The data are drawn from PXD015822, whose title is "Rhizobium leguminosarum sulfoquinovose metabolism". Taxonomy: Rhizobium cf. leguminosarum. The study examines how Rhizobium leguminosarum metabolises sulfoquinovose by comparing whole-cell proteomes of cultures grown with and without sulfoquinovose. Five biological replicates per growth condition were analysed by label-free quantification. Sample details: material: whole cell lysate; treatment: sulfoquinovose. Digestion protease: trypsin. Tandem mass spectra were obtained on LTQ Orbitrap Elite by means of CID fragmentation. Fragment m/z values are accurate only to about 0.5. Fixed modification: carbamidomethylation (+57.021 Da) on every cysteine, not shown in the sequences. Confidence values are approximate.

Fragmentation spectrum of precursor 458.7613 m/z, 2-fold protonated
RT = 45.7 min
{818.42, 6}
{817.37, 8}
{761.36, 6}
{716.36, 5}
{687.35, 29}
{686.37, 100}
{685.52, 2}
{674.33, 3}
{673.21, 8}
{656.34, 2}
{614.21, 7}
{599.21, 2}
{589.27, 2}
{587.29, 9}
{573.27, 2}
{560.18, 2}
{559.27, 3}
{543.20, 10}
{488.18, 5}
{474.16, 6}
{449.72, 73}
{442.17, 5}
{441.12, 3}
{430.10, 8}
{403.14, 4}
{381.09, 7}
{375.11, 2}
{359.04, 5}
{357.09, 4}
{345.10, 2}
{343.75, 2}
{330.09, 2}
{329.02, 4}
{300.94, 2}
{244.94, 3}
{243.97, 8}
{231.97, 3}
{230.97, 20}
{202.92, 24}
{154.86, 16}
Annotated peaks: {"y(2)": 243.97, "y(3)": 357.09, "y(5)": 599.21, "y(6)": 686.37, "y(6)++": 343.75, "y(7)": 817.37, "b(2)": 230.97, "b(5)": 560.18, "b(6)": 673.21, "a(2)": 202.92, "precursor-H2O++": 449.72, "b(6) 13C": 674.33, "y(6) 13C": 687.35}
Potential peptides:
  VMSELLPK, probability 0.98
Molecular formula: C41H73N9O12S; Calculated monoisotopic mass: 915.5099 Da; Precursor error: -2.1 ppm; Intensity explained: 68%; Residues whose order the peaks leave open: E4-L5, P7-K8